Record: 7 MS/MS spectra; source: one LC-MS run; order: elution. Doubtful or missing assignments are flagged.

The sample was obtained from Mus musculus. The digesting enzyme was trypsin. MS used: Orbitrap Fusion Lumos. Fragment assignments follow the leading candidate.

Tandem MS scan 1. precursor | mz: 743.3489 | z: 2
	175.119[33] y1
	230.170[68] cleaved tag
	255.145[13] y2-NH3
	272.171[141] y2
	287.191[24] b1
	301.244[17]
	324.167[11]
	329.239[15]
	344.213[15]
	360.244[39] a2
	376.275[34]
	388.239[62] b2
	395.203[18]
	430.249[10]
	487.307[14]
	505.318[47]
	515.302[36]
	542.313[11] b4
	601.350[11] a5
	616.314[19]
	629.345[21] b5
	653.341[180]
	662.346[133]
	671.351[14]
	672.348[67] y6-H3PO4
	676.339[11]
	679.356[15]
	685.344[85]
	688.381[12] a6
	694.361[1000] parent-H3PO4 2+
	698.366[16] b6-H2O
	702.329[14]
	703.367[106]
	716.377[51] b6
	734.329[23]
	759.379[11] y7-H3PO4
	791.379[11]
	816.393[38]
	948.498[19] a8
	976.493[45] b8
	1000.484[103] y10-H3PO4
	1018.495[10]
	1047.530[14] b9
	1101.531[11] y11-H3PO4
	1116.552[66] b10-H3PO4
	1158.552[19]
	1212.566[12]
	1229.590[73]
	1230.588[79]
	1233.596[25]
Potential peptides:
1. (+229.16)-GTPGSSPYAS(+79.97)PR, probability 99%

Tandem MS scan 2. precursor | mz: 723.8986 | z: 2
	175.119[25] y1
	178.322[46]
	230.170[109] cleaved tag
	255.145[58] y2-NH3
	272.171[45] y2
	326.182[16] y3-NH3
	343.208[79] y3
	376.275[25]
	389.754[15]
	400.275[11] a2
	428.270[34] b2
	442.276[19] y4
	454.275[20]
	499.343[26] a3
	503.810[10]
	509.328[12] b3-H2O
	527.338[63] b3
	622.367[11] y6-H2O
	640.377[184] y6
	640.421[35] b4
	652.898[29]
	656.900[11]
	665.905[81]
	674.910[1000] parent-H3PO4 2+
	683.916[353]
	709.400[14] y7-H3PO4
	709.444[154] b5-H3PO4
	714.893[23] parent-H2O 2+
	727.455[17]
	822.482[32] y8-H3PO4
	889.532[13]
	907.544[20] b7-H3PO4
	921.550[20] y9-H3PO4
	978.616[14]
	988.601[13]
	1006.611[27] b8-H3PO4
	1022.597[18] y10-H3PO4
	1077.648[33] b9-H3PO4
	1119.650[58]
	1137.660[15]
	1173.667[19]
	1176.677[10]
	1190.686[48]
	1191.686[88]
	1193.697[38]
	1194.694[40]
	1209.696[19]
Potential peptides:
1. (+229.16)-PTVIS(+79.97)PTVAPR, probability 98%

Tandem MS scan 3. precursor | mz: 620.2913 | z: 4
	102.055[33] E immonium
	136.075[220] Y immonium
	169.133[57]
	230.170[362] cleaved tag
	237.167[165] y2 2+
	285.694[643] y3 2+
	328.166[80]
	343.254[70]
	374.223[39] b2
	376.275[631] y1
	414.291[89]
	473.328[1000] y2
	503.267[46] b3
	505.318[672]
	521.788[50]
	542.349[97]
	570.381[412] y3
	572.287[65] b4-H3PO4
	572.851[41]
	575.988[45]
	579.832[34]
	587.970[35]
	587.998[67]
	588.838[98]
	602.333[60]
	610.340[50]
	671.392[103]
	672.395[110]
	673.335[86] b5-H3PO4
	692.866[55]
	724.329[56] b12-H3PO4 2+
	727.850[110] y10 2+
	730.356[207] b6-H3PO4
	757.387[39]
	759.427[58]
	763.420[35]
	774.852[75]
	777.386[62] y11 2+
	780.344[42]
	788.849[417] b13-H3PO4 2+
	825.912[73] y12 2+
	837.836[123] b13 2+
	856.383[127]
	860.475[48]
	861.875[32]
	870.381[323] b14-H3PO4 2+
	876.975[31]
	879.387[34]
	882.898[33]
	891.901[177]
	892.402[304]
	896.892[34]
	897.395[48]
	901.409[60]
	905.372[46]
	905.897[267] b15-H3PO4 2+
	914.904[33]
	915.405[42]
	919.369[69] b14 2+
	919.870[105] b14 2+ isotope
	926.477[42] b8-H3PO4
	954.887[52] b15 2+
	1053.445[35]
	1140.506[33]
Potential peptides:
1. (+229.16)-GSES(+79.97)TGPVTC(+45.99)RDEYAPPK(+229.16), probability 80%
2. (+229.16)-GSEST(+79.97)GPVTC(+45.99)RDEYAPPK(+229.16), probability 20%
Positional isomers that this scan does not fully resolve.

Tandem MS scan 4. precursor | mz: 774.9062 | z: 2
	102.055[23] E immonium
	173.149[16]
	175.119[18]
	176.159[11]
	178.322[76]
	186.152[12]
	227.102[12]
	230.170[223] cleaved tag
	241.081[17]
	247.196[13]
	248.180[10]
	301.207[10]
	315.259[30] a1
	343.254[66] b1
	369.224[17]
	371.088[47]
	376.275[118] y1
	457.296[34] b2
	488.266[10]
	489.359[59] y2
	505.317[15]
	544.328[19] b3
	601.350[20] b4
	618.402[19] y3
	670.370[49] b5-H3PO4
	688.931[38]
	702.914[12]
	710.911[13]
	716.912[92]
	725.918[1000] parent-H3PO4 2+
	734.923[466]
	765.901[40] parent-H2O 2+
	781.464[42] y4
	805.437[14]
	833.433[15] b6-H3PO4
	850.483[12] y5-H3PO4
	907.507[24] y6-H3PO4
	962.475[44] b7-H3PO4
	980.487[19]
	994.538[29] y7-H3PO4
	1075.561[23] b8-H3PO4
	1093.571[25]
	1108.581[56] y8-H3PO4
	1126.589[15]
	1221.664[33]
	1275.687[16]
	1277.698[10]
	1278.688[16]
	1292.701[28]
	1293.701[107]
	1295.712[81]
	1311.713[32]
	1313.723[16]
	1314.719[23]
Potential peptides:
1. (+229.16)-LNSGS(+79.97)YELK(+229.16), probability 99%

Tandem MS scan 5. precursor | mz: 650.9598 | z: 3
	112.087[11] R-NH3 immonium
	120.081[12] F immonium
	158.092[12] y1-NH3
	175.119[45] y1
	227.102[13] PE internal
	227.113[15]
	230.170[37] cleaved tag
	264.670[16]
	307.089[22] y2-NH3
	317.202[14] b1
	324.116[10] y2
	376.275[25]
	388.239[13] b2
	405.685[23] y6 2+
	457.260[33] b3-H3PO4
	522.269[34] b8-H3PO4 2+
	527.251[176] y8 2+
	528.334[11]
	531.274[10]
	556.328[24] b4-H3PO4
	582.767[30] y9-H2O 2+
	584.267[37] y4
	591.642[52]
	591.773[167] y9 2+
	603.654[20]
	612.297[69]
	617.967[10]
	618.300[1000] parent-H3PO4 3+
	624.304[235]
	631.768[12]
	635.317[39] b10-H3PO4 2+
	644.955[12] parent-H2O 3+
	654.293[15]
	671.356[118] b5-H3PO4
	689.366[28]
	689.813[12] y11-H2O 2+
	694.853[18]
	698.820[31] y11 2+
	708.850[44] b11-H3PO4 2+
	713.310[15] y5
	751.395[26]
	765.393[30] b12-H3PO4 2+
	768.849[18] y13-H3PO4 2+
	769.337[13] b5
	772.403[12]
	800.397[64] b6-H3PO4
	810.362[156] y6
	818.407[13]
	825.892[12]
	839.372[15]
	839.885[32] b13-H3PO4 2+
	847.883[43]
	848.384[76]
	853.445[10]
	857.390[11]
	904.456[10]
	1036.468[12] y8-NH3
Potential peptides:
1. (+229.16)-SAS(+79.97)VDESRPEFIC(+45.99)R, probability 99%

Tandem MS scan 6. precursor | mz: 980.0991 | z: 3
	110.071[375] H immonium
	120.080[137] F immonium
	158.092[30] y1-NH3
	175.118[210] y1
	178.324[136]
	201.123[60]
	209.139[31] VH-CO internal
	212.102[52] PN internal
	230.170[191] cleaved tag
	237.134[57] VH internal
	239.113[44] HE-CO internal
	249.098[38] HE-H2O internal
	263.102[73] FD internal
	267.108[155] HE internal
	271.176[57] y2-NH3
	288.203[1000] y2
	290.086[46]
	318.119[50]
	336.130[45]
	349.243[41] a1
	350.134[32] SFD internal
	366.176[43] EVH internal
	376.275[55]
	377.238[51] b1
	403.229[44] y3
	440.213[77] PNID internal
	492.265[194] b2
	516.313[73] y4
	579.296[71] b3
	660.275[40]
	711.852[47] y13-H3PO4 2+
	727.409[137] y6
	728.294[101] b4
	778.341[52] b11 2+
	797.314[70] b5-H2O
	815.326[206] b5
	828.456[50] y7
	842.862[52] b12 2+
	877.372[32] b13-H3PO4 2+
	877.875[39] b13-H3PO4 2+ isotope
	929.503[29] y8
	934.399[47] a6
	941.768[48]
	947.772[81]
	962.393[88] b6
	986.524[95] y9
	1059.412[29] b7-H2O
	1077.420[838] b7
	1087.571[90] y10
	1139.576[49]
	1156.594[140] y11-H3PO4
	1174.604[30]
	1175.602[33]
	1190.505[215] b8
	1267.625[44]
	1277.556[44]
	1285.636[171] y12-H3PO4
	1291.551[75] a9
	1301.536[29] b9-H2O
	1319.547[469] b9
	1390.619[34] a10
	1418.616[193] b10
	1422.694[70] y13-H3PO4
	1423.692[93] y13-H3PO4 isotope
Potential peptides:
1. (+229.16)-FDSC(+45.99)SFDLEVHES(+79.97)TGTTPNIDIR, probability 98%

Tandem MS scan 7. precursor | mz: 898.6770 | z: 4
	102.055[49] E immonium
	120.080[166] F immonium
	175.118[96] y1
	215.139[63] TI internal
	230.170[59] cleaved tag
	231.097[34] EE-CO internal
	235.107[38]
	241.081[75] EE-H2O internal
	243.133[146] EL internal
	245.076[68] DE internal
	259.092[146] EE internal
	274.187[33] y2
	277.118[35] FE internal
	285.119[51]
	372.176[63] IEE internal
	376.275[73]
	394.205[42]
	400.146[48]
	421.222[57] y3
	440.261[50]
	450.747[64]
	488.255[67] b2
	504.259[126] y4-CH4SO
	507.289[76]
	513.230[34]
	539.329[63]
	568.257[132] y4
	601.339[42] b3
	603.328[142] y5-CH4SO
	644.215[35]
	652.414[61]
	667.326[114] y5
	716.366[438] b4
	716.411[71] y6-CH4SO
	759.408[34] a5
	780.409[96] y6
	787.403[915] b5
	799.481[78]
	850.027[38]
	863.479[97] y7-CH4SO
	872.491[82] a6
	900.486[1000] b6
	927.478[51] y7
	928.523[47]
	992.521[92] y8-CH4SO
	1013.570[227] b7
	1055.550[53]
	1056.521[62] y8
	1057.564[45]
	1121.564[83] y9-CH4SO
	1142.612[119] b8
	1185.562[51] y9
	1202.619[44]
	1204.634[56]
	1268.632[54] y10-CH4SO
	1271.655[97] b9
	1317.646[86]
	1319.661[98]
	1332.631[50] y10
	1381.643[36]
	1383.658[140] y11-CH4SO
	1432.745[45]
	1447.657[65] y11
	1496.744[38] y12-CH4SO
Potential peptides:
1. (+229.16)-EELDAIIEEVDEDGSGTIDFEEFLVM(+15.99)M(+15.99)VR, probability 99%